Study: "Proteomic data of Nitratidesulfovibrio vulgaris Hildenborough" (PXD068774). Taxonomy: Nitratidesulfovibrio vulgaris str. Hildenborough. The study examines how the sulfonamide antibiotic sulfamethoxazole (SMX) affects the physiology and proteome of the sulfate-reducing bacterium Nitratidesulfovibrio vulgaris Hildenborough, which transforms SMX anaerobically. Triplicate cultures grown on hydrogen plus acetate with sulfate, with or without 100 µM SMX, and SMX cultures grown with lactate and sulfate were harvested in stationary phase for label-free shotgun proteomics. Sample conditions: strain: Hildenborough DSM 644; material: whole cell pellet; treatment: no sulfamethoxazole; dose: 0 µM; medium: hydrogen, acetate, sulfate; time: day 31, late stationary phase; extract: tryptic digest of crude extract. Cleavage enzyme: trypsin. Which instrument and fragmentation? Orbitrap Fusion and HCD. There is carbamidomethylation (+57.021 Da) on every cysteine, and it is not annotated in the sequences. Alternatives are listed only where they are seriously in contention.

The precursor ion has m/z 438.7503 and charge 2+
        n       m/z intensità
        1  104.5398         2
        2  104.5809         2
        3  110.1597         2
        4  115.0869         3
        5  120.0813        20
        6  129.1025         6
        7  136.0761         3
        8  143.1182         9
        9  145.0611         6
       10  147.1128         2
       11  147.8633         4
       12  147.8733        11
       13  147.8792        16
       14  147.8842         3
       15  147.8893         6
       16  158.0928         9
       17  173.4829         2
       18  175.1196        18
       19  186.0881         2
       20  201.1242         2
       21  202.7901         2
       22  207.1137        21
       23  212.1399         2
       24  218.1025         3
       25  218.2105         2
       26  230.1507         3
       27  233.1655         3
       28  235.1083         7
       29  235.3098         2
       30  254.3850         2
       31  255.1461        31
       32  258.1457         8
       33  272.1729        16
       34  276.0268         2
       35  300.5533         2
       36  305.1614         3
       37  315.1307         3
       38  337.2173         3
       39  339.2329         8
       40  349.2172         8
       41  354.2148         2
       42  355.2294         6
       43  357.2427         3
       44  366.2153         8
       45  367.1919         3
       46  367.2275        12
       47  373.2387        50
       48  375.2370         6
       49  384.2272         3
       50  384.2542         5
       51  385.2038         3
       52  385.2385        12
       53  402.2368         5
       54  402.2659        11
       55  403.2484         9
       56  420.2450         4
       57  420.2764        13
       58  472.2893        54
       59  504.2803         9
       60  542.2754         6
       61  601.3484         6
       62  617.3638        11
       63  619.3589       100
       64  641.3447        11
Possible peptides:
1) SGIFSIPR (98%)
Chemical formula: C40H65N11O11
Theoretical neutral mass: 875.4865 Da
Backbone bonds with an ion: 5 of 7
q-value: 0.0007
Protein's organism: Nitratidesulfovibrio vulgaris
Precursor neutral mass: 875.486 Da
Matched peaks: 120.08 -> Imm-F, 145.06 -> b2, 158.09 -> y1-NH3, 175.12 -> y1, 201.12 -> internal-SI, 207.11 -> internal-FS-CO, 230.15 -> a3, 235.11 -> internal-FS, 255.15 -> y2-NH3, 258.15 -> b3, 272.17 -> y2, 472.29 -> y4, 601.35 -> y5-H2O, 619.36 -> y5